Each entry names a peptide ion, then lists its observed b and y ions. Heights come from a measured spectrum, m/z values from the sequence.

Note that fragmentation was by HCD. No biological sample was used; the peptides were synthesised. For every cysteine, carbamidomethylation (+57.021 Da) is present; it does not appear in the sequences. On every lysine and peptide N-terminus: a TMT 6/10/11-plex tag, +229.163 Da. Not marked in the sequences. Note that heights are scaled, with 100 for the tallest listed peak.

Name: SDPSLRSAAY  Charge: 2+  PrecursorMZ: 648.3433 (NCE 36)
182.08:7 y1,
253.12:4 y2,
317.20:5 b1,
432.23:56 b2,
443.25:5 b6++,
486.77:3 b7++,
522.29:2 b8++,
557.81:6 b9++,
616.31:14 b4,
680.37:2 y6,
729.40:7 b5,
864.46:100 y8,
979.48:2 y9

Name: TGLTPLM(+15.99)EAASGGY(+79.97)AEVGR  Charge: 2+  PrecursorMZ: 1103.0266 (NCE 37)
175.12:20 y1,
232.14:19 y2,
331.22:49 b1,
388.24:38 b2,
460.25:5 y4,
501.32:78 b3,
531.29:7 y5,
602.37:100 b4,
699.42:3 b5,
774.32:2 y6,
812.51:19 b6,
831.34:5 y7,
888.36:20 y8,
959.54:2 b7,
975.39:20 y9,
1046.43:13 y10,
1088.59:2 b8,
1117.47:19 y11,
1159.62:3 b9,
1230.66:2 b10,
1246.51:6 y12,
1393.55:2 y13,
1603.68:3 y15,
1874.84:1 b16

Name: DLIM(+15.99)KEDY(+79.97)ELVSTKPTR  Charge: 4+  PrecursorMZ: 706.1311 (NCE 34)
175.12:58 y1,
345.20:60 b1,
365.74:24 y4++,
373.22:68 y3,
416.27:26 y5++,
458.28:34 b2,
459.78:100 y6++,
509.32:42 y7++,
538.33:16 b5++,
565.86:69 y8++,
571.37:40 b3,
602.85:17 b6++,
630.38:5 y9++,
660.37:62 b7++,
718.40:7 b4,
751.89:53 y10++,
781.88:5 b8++,
809.41:19 y11++,
817.10:20 b14+++,
826.44:13 y16+++,
846.40:30 b9++,
883.14:21 b16+++,
902.95:17 b10++,
918.56:17 y6